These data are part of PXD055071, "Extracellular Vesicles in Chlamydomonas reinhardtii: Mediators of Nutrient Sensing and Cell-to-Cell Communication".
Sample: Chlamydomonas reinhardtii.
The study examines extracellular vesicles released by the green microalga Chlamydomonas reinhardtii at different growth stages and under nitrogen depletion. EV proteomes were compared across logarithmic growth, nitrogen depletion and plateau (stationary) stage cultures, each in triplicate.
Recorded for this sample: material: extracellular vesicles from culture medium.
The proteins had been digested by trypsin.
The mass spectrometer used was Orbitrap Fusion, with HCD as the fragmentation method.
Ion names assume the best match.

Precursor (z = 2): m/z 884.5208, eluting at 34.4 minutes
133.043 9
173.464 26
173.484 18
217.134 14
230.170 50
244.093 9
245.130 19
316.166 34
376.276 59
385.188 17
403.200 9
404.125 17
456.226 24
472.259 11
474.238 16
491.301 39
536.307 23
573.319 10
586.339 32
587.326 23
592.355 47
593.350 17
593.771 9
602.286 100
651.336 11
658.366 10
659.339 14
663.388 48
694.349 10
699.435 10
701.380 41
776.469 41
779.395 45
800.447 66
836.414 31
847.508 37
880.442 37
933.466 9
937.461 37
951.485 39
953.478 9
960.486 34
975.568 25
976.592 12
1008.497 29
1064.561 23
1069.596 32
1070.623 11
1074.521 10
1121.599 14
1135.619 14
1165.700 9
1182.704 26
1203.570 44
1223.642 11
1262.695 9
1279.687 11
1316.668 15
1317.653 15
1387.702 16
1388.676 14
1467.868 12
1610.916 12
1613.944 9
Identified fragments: cleaved tag 230.170; b4+ 586.339; b5+ 699.435; y10+ 1069.596; b10+ 1165.700; y11+ 1182.704
Possible peptides:
1. (tmt)-ALGDLPAVQALPAFR (uncertain, 60%)
Neutral mass: 1767.027 Da